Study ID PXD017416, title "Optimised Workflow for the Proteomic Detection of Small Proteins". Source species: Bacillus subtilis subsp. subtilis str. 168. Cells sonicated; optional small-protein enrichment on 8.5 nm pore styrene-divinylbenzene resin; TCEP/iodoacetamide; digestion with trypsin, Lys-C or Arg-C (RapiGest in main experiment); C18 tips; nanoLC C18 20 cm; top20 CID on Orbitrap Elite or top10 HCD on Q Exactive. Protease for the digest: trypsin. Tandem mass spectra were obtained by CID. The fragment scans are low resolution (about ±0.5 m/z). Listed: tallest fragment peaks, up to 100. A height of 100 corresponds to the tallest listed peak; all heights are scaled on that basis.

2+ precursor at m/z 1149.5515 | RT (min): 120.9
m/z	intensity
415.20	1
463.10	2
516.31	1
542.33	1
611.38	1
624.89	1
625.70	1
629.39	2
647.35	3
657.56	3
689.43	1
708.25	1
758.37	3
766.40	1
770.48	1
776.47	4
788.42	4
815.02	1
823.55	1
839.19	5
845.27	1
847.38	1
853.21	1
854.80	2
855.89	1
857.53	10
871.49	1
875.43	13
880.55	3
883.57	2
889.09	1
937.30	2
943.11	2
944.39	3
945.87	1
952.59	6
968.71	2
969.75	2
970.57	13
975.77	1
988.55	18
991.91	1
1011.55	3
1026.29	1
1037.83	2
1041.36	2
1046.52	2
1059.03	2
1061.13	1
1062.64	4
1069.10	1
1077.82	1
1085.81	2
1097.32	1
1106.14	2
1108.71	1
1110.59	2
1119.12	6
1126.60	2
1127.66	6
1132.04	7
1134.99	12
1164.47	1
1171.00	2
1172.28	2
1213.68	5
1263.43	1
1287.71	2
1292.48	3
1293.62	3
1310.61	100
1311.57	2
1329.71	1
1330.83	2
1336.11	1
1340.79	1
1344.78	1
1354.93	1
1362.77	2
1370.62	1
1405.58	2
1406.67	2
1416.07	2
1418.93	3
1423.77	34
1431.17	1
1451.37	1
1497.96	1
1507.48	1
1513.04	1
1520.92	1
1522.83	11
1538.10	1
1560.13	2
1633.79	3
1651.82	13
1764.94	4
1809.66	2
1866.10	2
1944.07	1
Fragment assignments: 629.39 (b6-H2O), 647.35 (b6), 758.37 (b7-H2O), 776.47 (b7), 857.53 (b8-H2O), 875.43 (b8), 880.55 (y8), 970.57 (b9-H2O), 988.55 (b9), 1011.55 (y9), 1106.14 (y20^2+), 1213.68 (y11), 1310.61 (y12), 1311.57 (y12 M+1), 1405.58 (y13-H2O), 1418.93 (b13), 1423.77 (y13), 1522.83 (y14), 1633.79 (y15-H2O), 1651.82 (y15), 1764.94 (y16), 1866.10 (y17)
Proposed peptide: SPFTTIEVLPSDMGGNYDNLK, 99%
Theoretical neutral mass: 2297.0886 Da
Matched intensity: 62%
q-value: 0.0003
Protein: Lipoyl synthase (lipA, O32129)
Organism: Bacillus subtilis
Order not fixed by the main ion series: P2-T4, S11-D12, G14-K21